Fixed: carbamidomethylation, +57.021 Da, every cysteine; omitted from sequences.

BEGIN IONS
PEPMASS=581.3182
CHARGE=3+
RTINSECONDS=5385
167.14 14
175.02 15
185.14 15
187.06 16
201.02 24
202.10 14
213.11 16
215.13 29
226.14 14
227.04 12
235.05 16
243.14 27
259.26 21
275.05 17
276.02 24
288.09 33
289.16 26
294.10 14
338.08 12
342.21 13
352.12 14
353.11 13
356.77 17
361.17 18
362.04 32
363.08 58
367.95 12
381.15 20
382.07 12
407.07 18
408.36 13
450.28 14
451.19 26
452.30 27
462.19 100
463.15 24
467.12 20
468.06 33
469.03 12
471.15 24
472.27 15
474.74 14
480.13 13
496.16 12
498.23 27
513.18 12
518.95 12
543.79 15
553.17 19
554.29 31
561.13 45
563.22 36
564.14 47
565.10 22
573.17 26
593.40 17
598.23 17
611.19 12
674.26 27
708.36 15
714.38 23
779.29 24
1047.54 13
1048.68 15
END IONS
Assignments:
| m/z | ion |
|---|---|
| 175.02 | y1 +R |
| 361.17 | y3 +GE |
| 462.19 | y4 +T |
| 561.13 | y5 +V |
| 674.26 | y6 +I |
| 1047.54 | y9 +PFE |
| 243.14 | b2 +EL |
| 598.23 | b5 +IEL |
| 215.13 | a2 |
| 338.08 | b3-H2O or y6++ |
| 463.15 | y4 iso1 |
Candidates:
* ELIELPPFEIVTGER, very strong, 99%
Calculated monoisotopic mass: 1740.9298 Da; Mass error: +1.7 ppm; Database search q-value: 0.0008; Taxon: Homo sapiens; Neutral mass: 1740.933 Da; Residues the ladder does not order: E1-L2, I3-L5, P7-E9, G13-E14

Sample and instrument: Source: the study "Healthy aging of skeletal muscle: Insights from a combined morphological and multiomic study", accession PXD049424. Species: Homo sapiens. Cryosections lysed in SDS buffer with sonication, reduced (TCEP), alkylated (IAA), S-Trap trypsin digestion; nano-LC C18 120 min gradient, DIA acquisition on Orbitrap with iRT standards; MaxQuant library-based LFQ. Recorded for this sample: material: skeletal muscle biopsy; clinical group: healthy (no neuromuscular disorder); extract: whole tissue protein lysate, tryptic digest. Protease used: trypsin. The mass spectrometer used was Orbitrap Fusion Lumos, with HCD as the fragmentation method. The fragment scans are low resolution (about ±0.5 m/z).